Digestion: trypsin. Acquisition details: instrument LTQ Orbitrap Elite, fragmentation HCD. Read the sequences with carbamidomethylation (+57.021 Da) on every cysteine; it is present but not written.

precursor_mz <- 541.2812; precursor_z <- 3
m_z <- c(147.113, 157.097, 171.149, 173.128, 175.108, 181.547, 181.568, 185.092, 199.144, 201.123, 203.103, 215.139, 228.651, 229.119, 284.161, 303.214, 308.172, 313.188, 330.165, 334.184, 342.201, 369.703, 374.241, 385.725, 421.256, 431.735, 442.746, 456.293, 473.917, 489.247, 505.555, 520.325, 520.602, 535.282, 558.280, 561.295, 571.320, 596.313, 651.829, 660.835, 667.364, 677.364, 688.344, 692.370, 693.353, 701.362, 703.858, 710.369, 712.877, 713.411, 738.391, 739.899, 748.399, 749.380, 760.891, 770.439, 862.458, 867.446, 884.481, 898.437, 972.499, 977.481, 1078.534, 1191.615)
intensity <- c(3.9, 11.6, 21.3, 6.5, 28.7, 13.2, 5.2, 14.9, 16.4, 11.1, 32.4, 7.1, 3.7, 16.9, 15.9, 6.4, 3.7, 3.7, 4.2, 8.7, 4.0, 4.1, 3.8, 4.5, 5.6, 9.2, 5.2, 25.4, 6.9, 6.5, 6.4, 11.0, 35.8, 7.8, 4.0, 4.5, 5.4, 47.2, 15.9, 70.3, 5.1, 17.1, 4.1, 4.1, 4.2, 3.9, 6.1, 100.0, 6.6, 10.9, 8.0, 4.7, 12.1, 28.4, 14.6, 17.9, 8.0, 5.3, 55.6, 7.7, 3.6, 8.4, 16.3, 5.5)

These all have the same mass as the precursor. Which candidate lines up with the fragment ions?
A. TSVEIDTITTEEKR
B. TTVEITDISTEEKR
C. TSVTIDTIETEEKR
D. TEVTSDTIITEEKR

Option B, TTVEITDISTEEKR.

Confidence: 0.99
Fragment annotation:
* 173.128 = internal TV-CO
* 175.108 = a2
* 185.092 = b2-H2O
* 201.123 = internal TV
* 203.103 = b2
* 215.139 = internal IT
* 229.119 = internal VE
* 284.161 = b3-H2O
* 303.214 = y2
* 330.165 = internal TVE
* 342.201 = internal VEI
* 431.735 = y7++
* 473.917 = y12+++
* 489.247 = y8++
* 535.282 = precursor-H2O+++
* 561.295 = y4
* 596.313 = y10++
* 651.829 = y11-H2O++
* 660.835 = y11++
* 701.362 = y12-H2O++
* 710.369 = y12++
* 749.380 = y6
* 760.891 = y13++
* 862.458 = y7
* 977.481 = y8
* 1078.534 = y9
* 1191.615 = y10
Another precursor seems to contribute: AHVIVM(+15.99)AATNRPNSIDPALR [z=4] - b3 308.172, b4 421.256, y4 456.293, b5 520.325, y5 571.320, b7 738.391